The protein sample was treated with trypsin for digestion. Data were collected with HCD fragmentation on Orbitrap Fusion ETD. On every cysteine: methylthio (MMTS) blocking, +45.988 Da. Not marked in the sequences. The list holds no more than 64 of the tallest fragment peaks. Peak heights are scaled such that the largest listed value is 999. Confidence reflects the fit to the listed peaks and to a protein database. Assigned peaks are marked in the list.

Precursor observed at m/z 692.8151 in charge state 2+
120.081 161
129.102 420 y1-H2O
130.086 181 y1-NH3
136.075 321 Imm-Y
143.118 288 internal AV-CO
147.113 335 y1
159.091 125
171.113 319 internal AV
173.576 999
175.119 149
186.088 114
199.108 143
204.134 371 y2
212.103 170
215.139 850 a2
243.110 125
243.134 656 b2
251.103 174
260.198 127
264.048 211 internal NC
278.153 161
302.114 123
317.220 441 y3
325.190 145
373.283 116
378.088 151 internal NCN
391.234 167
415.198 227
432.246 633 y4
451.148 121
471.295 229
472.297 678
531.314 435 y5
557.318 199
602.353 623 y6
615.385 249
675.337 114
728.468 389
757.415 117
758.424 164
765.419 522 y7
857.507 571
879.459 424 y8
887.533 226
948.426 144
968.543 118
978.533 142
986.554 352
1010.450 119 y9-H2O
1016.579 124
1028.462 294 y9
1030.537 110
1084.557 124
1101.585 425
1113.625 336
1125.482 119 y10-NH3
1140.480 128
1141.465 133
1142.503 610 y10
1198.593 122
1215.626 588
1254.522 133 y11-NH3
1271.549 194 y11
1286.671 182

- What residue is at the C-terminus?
  K (lysine).

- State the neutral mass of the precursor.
  1383.616 Da, the result of (m/z minus 1.00728) times 2.

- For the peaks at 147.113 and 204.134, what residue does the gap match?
  Peak-to-peak difference 57.021; matches glycine (G), residue mass 57.021.

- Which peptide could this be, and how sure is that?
  LENCNYAVDLGK (very strong)

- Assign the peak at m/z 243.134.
  Peak m/z 243.134 -> b2: the first 2 residues (LE), charge 1+.

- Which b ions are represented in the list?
  b2.

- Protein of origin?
  Plastin-2 (Lcp1, Q61233), residues 457 to 468.